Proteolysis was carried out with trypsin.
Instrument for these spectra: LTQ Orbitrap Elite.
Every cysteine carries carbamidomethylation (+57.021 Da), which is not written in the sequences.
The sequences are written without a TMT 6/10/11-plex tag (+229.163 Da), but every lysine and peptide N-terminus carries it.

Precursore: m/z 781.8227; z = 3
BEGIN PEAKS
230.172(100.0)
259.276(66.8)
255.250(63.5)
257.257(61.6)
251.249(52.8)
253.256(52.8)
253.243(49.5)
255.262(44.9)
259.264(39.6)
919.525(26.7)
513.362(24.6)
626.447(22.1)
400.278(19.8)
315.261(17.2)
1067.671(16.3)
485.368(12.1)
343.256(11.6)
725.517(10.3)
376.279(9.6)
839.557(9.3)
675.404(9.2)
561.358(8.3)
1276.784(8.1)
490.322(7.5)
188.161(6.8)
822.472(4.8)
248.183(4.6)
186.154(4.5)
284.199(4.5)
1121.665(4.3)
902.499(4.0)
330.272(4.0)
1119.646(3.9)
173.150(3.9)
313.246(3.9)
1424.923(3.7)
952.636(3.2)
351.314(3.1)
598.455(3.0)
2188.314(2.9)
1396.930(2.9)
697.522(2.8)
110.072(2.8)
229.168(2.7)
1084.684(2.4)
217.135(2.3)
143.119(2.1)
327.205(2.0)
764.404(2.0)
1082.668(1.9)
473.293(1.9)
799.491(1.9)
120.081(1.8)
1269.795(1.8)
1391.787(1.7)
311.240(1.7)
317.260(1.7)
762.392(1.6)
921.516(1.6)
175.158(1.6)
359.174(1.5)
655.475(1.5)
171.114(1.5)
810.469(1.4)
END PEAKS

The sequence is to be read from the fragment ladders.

The precursor's neutral mass is 2342.446 Da, given m/z 781.8227 and charge 3+.

For the y series, read from the C-terminus and start from water plus a proton (19.018):
y1 376.279: +357.261 = K(+229.16)
y2 490.322: +114.043 = N
y3 561.358: +71.036 = A
y4 675.404: +114.046 = N
y5 822.472: +147.068 = F
y6 919.525: +97.053 = P
y7 1276.784: +357.259 = K(+229.16)
From: last y ion; to: whole peptide (MH+); difference: 1066.67 = an unresolved gap

b ions read from the N-terminal end; the starting point is a proton (1.007):
b1 343.256: +342.249 = L/I with the terminal +229.16
b2 400.278: +57.022 = G
b3 513.362: +113.084 = L/I
b4 626.447: +113.085 = L/I
b5 725.517: +99.070 = V
b6 839.557: +114.040 = N
b7 952.636: +113.079 = L/I
b8 1067.671: +115.035 = D
b9 1424.923: +357.252 = K(+229.16)

The matching peptide is IGILVNLDKPFNANK; 2342.429 Da is its calculated mass. Note that the steps do not separate L from I.

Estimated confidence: high
Annotated peaks: 376.279: y1; 490.322: y2; 561.358: y3; 675.404: y4; 822.472: y5; 919.525: y6; 1276.784: y7; 343.256: b1; 400.278: b2; 513.362: b3; 626.447: b4; 725.517: b5; 839.557: b6; 952.636: b7; 1067.671: b8; 1424.923: b9; 473.293: y2-NH3; 902.499: y6-NH3; 315.261: a1; 485.368: a3; 598.455: a4; 697.522: a5; 1396.930: a9; 284.199: internal GIL; 327.205: internal LVN; 359.174: internal PFN; 120.081: imm F; 230.172: whole tag